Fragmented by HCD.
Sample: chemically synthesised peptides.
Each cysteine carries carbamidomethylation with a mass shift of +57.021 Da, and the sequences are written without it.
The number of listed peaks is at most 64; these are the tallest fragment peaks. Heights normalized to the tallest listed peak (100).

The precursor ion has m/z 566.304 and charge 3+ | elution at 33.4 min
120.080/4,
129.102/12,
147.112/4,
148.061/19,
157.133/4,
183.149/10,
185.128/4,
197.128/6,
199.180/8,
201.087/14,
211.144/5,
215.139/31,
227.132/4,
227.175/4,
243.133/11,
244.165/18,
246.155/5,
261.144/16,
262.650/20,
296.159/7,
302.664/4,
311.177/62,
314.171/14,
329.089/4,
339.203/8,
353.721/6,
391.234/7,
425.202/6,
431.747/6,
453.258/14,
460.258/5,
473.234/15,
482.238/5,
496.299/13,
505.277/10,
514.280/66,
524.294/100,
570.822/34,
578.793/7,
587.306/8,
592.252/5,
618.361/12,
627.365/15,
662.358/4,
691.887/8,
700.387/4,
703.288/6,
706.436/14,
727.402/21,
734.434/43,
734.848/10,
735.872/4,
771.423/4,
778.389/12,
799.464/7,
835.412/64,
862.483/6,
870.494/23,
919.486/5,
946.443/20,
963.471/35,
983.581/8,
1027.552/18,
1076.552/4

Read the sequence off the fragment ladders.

Given a precursor m/z of 566.304 and a charge of 3+, the neutral mass equals 1695.890 Da.

y ions read from the C-terminal end; the starting point is water plus a proton (19.018):
y1 147.112: +128.094 = K
y2 244.165: +97.053 = P
y3 391.234: +147.069 = F
y4 505.277: +114.043 = N
y5 618.361: +113.084 = L/I
y6 778.389: +160.028 = C(+57.02)
y7 835.412: +57.023 = G
y8 963.471: +128.059 = Q
y9 1076.552: +113.081 = L/I
End of the y ladder to MH+: 620.35 = a gap, not read here

From a start of one proton (1.007), the b ions read from the N-terminal end:
b? 453.258: +452.251 = a gap, not read here
b? 524.294: +71.036 = A
b? 734.434: +210.140 = perhaps L/I + P (order unknown)
b? 862.483: +128.049 = Q

Given the precursor mass, the b ion at 524.294 and the y ion at 1076.552 break bonds that are 97.06 apart: P

The steps fix {452.251}APLQGCLNFPK, where a mass stands for residues that they leave open. Leu and Ile weigh the same, so both are written L.

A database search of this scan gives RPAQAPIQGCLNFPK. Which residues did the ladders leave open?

The gap of 452.251 is RPAQ, calculated 452.250.
Peptide mass: 1695.888 Da (calculated).

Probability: 99%
Fragment assignments:
120.080  immonium F
129.102  y1-H2O+
147.112  y1+
183.149  internal PI-CO
211.144  internal PI
227.132  b4++
244.165  y2+
262.650  b5++
302.664  b6-NH3++
311.177  b6++
339.203  internal PIQ
391.234  y3+
431.747  b8++
453.258  b4+
460.258  b9++
482.238  y8++
496.299  a5+
505.277  y4+
524.294  b5+
578.793  y10-NH3++
587.306  y10++
618.361  y5+
706.436  a7+
734.434  b7+
778.389  y6+
835.412  y7+
862.483  b8+
946.443  y8-NH3+
963.471  y8+
1076.552  y9+